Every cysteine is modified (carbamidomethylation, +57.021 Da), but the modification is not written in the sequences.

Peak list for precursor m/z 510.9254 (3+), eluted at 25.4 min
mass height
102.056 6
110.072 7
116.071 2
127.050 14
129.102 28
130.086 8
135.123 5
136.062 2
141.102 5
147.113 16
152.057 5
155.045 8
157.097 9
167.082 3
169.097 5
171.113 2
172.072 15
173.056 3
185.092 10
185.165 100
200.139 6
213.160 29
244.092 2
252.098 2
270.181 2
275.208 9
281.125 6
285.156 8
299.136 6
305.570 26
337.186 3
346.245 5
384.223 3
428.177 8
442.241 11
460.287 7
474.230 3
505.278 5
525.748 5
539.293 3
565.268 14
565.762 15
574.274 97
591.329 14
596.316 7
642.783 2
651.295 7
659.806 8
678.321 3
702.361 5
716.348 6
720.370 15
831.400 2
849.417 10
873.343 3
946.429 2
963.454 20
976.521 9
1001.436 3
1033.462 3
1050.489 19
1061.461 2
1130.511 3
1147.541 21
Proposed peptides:
* VLGNPSNEEMNAKK, 99%
Mods: none; Calculated monoisotopic mass: 1529.7508 Da; Bond coverage: 13 of 13; From protein: Myosin light chain 1/3, skeletal muscle isoform (Myl1, P05977); Position in protein: 88-101; Species: Mus musculus; Order not shown by the fragments: none
Fragment matches: 102.056 [imm E]; 129.102 [y1-H2O]; 130.086 [y1-NH3]; 147.113 [y1]; 157.097 [int. PS-CO]; 167.082 [int. PS-H2O]; 171.113 [int. LG]; 172.072 [int. GN]; 185.092 [int. PS]; 185.165 [a2]; 200.139 [int. AK]; 213.160 [b2]; 244.092 [int. NE]; 270.181 [b3]; 275.208 [y2]; 281.125 [int. NPS-H2O]; 285.156 [int. LGN]; 299.136 [int. NPS]; 346.245 [y3]; 384.223 [b4]; 428.177 [int. PSNE]; 460.287 [y4]; 525.748 [y9^2]; 565.268 [y10-H2O^2]; 565.762 [y10-NH3^2]; 574.274 [y10^2]; 591.329 [y5]; 651.295 [y12-NH3^2]; 659.806 [y12^2]; 702.361 [y6-H2O]; 716.348 [y13^2]; 720.370 [y6]; 831.400 [y7-H2O]; 849.417 [y7]; 946.429 [y8-NH3]; 963.454 [y8]; 1033.462 [y9-NH3]; 1050.489 [y9]; 1130.511 [y10-NH3]; 1147.541 [y10]

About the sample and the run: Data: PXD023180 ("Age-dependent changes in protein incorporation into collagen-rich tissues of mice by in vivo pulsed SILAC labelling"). Sample source (organism): Mus musculus. The sample: treatment: pulsed SILAC heavy lysine diet. Proteins were subjected to digestion with trypsin. Peptide fragmentation: HCD.